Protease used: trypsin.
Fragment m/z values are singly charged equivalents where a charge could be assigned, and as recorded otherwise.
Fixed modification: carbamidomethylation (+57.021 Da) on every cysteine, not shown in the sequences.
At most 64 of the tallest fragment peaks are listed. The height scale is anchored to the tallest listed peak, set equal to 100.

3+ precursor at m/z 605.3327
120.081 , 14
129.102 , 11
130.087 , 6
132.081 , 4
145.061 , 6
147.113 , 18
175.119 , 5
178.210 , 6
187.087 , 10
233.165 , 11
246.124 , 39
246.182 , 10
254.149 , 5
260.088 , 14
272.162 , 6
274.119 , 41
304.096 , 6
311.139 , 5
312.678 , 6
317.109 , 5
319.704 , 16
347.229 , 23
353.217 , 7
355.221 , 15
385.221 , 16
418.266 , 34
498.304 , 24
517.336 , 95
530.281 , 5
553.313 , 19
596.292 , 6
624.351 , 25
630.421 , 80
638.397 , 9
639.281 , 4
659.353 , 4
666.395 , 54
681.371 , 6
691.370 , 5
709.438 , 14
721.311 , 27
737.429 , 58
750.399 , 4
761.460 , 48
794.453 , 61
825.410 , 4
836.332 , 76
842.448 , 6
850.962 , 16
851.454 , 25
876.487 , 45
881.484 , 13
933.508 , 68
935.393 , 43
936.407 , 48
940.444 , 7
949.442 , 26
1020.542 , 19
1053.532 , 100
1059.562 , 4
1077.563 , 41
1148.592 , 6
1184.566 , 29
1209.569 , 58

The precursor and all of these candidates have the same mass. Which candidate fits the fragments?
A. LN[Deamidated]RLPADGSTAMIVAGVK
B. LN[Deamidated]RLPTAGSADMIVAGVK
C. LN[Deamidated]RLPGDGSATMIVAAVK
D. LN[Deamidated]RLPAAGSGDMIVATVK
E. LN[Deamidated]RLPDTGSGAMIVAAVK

The answer is D, LN[Deamidated]RLPAAGSGDMIVATVK. b and y ions with a match: 7 for A, 5 for B, 5 for C, 21 for D and 5 for E.

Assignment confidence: 0.98
Peak annotations: 129.102 y1-H2O; 130.087 y1-NH3; 145.061 internal-GS; 147.113 y1; 246.182 y2; 254.149 internal-VAT-H2O; 260.088 internal-SGD; 272.162 internal-VAT; 304.096 internal-GDM; 317.109 internal-GSGD; 347.229 y3; 353.217 internal-LPAA; 385.221 b3; 418.266 y4; 498.304 b4; 517.336 y5; 530.281 y11-H2O++; 630.421 y6; 638.397 a6; 666.395 b6; 709.438 a7; 737.429 b7; 761.460 y7; 794.453 b8; 842.448 y17-NH3++; 850.962 y17++; 876.487 y8; 881.484 b9; 933.508 y9; 1020.542 y10; 1053.532 b11; 1077.563 y11; 1148.592 y12; 1184.566 b12